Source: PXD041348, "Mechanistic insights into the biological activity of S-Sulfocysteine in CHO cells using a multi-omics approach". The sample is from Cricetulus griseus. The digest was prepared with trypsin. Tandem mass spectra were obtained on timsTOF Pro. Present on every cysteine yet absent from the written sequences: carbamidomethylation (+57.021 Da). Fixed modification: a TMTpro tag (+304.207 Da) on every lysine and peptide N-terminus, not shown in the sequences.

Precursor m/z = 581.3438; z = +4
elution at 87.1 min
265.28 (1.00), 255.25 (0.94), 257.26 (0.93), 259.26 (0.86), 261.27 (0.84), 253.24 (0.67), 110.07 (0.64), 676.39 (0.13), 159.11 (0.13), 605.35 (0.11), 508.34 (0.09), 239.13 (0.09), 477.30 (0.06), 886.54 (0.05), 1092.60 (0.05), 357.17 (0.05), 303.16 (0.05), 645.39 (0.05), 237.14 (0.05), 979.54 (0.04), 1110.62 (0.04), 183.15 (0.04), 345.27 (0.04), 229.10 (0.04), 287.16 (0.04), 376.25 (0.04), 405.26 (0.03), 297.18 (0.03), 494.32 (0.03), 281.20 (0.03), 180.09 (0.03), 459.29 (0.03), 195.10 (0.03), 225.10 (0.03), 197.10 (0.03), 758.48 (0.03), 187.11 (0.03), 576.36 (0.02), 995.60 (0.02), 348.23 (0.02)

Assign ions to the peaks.
508.34 = y2, 645.39 = y3, 758.48 = y4, 376.25 = b1, 477.30 = b2, 605.35 = b3, 676.39 = b4, 886.54 = b6, 1110.62 = b8, 459.29 = b2-H2O, 1092.60 = b8-H2O, 110.07 = imm(H)

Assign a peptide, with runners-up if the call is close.
ATQAPLHSVVQQLHGK, very high, 99%

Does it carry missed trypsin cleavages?
None present.

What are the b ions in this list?
b1, b2, b3, b4, b6 and b8.

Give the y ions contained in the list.
y2, y3 and y4.

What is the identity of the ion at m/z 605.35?
m/z 605.35 is b3: the first 3 residues (ATQ), charge 1+.